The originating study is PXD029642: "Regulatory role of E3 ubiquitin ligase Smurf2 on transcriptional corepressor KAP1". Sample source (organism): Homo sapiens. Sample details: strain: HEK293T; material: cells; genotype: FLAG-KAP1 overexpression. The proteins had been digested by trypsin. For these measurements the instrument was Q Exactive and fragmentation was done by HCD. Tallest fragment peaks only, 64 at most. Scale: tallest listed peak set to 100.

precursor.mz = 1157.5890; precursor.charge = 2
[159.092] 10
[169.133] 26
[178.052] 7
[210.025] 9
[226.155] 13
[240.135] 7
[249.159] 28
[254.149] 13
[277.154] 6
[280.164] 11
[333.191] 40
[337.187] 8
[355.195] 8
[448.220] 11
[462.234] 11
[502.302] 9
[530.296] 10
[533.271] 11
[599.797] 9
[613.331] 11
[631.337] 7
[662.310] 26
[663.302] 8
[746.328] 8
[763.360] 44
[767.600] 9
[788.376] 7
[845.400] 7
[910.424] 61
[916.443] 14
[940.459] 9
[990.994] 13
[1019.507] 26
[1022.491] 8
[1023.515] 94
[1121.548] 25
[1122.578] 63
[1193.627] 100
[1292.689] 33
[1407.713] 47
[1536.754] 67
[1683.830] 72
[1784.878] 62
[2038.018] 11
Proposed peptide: YLGPVTFEDVAVLFTEAEWK
Assignment confidence: 99%
Mods: none | Calculated monoisotopic mass: 2313.1569 Da | Protein match: Zinc finger protein 589 (ZNF589, Q86UQ0) | Observed mass: 2313.163 Da | Order taken from the database: Y1-L2, P4-V5, W19-K20
Fragment annotation: y10 = 1193.627, y8 = 1023.515, y14 = 1683.830, y13 = 1536.754, y9 = 1122.578, y15 = 1784.878, y7 = 910.424, y12 = 1407.713, y6 = 763.360, y2 = 333.191, y11 = 1292.689, a2 = 249.159, y18²⁺ = 1019.507, y5 = 662.310, b10 = 1121.548, y17²⁺ = 990.994, internal GPV = 254.149, y18 = 2038.018, y4 = 533.271, y3 = 462.234, b6-H2O = 613.331, b5 = 530.296, imm W = 159.092, a5 = 502.302, internal GPVT = 355.195, y6-NH3 = 746.328, b9 = 1022.491, b6 = 631.337, b2 = 277.154